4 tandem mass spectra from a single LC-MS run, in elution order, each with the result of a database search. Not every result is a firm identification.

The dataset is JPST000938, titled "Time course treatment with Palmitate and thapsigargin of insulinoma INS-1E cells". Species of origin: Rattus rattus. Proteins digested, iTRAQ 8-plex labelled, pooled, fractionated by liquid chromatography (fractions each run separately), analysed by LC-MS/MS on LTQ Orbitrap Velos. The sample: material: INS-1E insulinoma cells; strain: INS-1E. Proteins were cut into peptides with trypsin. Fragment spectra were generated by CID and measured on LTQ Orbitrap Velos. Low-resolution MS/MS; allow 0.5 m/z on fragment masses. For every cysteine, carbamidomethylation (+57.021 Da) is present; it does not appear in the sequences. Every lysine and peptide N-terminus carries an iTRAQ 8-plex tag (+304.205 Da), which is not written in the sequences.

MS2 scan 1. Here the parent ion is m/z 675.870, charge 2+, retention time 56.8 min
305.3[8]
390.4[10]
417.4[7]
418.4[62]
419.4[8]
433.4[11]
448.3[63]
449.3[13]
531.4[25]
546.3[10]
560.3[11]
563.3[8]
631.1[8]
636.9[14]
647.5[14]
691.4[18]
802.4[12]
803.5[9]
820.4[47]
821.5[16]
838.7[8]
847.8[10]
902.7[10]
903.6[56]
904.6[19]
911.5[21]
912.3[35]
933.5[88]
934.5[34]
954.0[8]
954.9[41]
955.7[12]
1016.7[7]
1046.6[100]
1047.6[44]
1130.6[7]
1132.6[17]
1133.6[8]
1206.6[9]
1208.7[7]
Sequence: LIEQDLCR (weak); else LLEQDLCR (weak)
Peak annotations, assuming the first:
390.4  a1
418.4  b1
419.4  b1 13C
448.3  y3
449.3  y3 13C
531.4  b2
546.3  y4-NH3
563.3  y4
691.4  y5
802.4  y6-H2O
820.4  y6
821.5  y6 13C
903.6  b5
904.6  b5 13C
933.5  y7
934.5  y7 13C
1016.7  b6

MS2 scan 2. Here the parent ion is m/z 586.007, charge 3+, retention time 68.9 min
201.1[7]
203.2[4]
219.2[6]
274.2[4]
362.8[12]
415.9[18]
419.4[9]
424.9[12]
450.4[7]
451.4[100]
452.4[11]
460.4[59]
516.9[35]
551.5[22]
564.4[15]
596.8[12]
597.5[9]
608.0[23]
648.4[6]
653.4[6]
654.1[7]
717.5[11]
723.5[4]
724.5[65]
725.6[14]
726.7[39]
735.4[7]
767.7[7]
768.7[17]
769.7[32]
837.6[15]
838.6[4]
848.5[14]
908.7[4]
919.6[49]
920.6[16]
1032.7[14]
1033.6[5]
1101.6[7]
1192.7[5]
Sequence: DVESLALCLK (very strong)
Peak annotations:
362.8  y3++
415.9  b5-H2O++
419.4  y4++
424.9  b5++
451.4  y1
452.4  y1 13C
460.4  b6++
516.9  b7++
564.4  y2
596.8  b8++
648.4  b3
653.4  b9++
717.5  b4-H2O
724.5  y3
725.6  y3 13C
735.4  b4
837.6  y4
838.6  y4 13C
848.5  b5
908.7  y5
919.6  b6
920.6  b6 13C
1032.7  b7
1033.6  b7 13C
1192.7  b8

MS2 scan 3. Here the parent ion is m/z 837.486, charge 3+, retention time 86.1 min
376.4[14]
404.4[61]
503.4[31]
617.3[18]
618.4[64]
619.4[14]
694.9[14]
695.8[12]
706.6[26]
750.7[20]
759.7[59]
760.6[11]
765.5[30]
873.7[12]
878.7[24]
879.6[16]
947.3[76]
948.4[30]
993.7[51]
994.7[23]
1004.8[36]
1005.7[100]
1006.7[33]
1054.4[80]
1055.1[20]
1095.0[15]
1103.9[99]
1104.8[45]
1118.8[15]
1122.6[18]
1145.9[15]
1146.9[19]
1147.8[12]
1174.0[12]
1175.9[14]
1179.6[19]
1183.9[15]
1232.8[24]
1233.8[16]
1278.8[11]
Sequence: VVDFIDEGVNIGLEVKR (very strong)
Peak annotations:
376.4  a1
404.4  b1
503.4  b2
617.3  y8++
618.4  b3
619.4  b3 13C
694.9  y10++
706.6  y3
750.7  y11-H2O++
759.7  y11++
765.5  b4
873.7  y13++
878.7  b5
879.6  b5 13C
947.3  y14++
993.7  b6
994.7  b6 13C
1004.8  y15++
1005.7  y6
1006.7  y6 13C
1054.4  y16++
1118.8  y7
1122.6  b7
1179.6  b8
1232.8  y8
1233.8  y8 13C
1278.8  b9

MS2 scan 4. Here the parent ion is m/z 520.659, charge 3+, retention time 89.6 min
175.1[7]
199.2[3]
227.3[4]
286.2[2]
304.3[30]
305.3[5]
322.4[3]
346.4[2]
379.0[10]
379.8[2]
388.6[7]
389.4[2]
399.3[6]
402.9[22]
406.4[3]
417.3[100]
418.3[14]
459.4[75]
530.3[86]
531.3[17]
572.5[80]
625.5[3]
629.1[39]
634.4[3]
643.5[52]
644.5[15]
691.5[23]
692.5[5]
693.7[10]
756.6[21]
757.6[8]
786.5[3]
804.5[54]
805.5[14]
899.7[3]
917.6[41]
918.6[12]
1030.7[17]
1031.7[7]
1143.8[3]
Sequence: TIDGILLLIER (very strong)
Peak annotations:
175.1  y1
286.2  y2-H2O
304.3  y2
322.4  y5++
379.0  y6++
399.3  y3-H2O
402.9  b5++
406.4  b1
417.3  y3
418.3  y3 13C
459.4  b6++
530.3  y4
531.3  y4 13C
572.5  b8++
625.5  y5-H2O
629.1  b9++
634.4  b3
643.5  y5
644.5  y5 13C
691.5  b4
692.5  b4 13C
693.7  b10++
756.6  y6
757.6  y6 13C
786.5  b5-H2O
804.5  b5
805.5  b5 13C
899.7  b6-H2O
917.6  b6
918.6  b6 13C
1030.7  b7
1031.7  b7 13C
1143.8  b8